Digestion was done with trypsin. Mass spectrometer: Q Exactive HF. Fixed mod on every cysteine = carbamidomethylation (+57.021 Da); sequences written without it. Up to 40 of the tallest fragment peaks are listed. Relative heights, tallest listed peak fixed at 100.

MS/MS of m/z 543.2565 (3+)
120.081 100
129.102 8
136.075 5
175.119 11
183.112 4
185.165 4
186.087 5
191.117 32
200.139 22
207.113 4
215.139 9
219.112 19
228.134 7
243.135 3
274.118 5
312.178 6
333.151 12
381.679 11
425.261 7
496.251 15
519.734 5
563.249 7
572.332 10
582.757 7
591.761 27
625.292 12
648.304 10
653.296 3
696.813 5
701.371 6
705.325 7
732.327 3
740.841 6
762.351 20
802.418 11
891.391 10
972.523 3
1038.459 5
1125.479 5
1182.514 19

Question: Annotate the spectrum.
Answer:
175.119  y1 +R
496.251  y4 +YGT
625.292  y5 +E
762.351  y6 +H
381.679  y6++
891.391  y7 +E
1038.459  y8 +F
519.734  y8++
563.249  y9++ +S
1182.514  y10 +G
591.761  y10++
648.304  y11++ +I
705.325  y12++ +N
740.841  y13++ +A
219.112  b2 +FA
333.151  b3 +N
582.757  y10-H2O++
696.813  y12-NH3++
732.327  y13-NH3++
191.117  a2
186.087  internal AN
200.139  internal NI-CO
228.134  internal NI
120.081  F immonium
136.075  Y immonium

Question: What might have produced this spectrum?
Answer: FANIGSFEHEYGTR, 0.99

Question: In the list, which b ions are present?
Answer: b2 and b3.

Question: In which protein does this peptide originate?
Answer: RRM domain-containing protein (A0A7M7QUH8), residues 398 to 411; it is shared, with other genes numbering 3.

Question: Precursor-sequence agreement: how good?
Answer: The m/z calculates to 543.2548, so the error is +3.1 ppm.